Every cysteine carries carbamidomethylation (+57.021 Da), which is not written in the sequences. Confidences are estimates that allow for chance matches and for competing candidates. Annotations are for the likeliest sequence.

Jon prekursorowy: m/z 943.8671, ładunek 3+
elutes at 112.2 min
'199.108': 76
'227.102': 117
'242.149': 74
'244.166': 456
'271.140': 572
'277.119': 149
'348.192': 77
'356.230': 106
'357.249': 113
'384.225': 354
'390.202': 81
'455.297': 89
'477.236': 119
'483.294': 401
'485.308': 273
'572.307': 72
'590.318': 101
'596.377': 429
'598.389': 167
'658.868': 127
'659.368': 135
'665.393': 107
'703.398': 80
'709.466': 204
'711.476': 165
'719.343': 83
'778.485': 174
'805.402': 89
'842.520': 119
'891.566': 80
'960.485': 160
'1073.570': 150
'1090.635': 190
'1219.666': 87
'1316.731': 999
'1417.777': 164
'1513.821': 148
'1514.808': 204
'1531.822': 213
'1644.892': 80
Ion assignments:
y2: 244.17
y3: 357.25
y5: 485.31
y6: 598.39
y7: 711.48
y8: 842.52
y10: 1090.64
y11: 1219.67
y12: 1316.73
y12^2+: 658.87
y13: 1417.78
y14: 1531.82
y15: 1644.89
b3: 271.14
b4: 384.23
b5: 483.29
b6: 596.38
b7: 709.47
y14-H2O: 1513.82
b8-H2O: 778.49
b9-H2O: 891.57
a4: 356.23
a5: 455.30
int(TP): 199.11
int(PE): 227.10
int(QI): 242.15
int(FE): 277.12
int(SLF): 348.19
int(LFE): 390.20
int(SLFE): 477.24
int(PEFTML): 719.34
y12^2+ M+1: 659.37
Potential peptides:
1. AAQIVLISLFELNTPEFTMLLGALPK, 99%
Mods: none | Chemical formula: C133H217N29O36S | Calculated monoisotopic mass: 2828.5762 Da | Error: +1.2 ppm | Share of listed intensity explained: 87% | Bond coverage: 17 of 25 | From protein: CLIP-associating protein 1 (CLASP1, Q7Z460) | Protein positions: 1042-1067 | Neutral mass: 2828.579 Da

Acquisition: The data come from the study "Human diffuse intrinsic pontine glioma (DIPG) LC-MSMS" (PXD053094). Biological source: Homo sapiens. Sample conditions: material: anti-Flag immunoprecipitate from whole-cell lysate; extract: Flag affinity pull-down, SDS-PAGE gel bands. Protease for the digest: trypsin. The measurements used Q Exactive HF as the mass spectrometer and HCD for fragmentation.